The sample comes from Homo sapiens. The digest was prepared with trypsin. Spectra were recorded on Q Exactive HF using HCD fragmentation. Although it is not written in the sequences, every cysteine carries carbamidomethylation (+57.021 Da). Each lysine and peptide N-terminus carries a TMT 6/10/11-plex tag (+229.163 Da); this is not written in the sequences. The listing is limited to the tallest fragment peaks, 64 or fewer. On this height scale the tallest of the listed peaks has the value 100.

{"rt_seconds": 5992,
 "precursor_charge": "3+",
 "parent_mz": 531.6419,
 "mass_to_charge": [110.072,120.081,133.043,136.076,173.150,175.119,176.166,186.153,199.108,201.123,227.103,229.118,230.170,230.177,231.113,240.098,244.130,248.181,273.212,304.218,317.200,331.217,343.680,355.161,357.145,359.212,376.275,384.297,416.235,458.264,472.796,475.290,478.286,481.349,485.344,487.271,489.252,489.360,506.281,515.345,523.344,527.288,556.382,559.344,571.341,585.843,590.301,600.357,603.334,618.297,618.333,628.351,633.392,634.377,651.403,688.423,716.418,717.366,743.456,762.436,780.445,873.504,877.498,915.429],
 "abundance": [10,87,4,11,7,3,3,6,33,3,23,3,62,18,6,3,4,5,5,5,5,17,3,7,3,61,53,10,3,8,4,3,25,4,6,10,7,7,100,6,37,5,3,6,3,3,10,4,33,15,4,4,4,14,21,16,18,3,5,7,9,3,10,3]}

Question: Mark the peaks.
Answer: [(120.081, "immonium F"), (199.108, "internal PE-CO"), (227.103, "internal PE"), (230.170, "cleaved tag"), (331.217, "a1+"), (355.161, "internal PEQ"), (359.212, "b1+"), (376.275, "y1+"), (478.286, "a2+"), (506.281, "b2+"), (523.344, "y2+"), (603.334, "b3+"), (633.392, "y3-H2O+"), (634.377, "y3-NH3+"), (651.403, "y3+"), (688.423, "a4+"), (716.418, "b4+"), (762.436, "y4-H2O+"), (780.445, "y4+"), (877.498, "y5+")]

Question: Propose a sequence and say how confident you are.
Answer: EFPIPEQFK (99%)